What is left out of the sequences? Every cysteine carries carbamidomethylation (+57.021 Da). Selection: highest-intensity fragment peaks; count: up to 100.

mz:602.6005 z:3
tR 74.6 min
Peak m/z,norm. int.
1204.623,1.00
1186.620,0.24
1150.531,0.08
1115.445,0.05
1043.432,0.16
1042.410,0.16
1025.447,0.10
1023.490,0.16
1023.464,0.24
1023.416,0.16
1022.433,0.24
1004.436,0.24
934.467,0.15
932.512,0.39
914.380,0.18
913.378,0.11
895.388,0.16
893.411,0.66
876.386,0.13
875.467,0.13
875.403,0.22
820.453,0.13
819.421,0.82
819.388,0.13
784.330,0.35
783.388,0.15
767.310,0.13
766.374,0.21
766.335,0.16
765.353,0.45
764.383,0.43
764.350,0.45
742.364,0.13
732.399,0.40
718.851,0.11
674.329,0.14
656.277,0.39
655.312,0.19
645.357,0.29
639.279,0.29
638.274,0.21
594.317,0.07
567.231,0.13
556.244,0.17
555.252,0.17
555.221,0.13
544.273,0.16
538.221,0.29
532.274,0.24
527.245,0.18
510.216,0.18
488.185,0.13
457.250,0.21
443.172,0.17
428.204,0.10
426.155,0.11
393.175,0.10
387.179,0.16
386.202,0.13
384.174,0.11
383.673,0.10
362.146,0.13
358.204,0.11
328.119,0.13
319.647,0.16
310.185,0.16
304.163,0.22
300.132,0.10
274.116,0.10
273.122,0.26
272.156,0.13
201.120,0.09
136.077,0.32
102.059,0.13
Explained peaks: immonium Y (136.077), y3 (457.250), y4-NH3 (527.245), b5-NH3 (538.221), y4 (544.273), y9-NH3++ (567.231), b6-H2O (638.274), b6 (656.277), y6 (764.350), y6 isotope (765.353), b7-H2O (766.335), b7-NH3 (767.310), b7 (784.330), y7-H2O (875.403), y7-NH3 (876.386), y7 (893.411), b8-H2O (895.388), b8 (913.378), y8-H2O (1004.436), y8 (1022.433), b9 (1042.410)
Ranked matches:
- NPDDITQEEYGSFYK [very likely]
Modifications: none
Explained intensity: 34%
Backbone bonds with an ion: 6 of 14
Neutral mass: 1804.780 Da
Order not fixed by the main ion series: N1-T6, Y10-G11, F13-K15

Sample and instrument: This one is from Fasciola hepatica. The sample: material: extracellular vesicles from excretory-secretory products; time: adult stage, 5 h culture; extract: gravity flow dialysis isolation. The digesting enzyme was trypsin.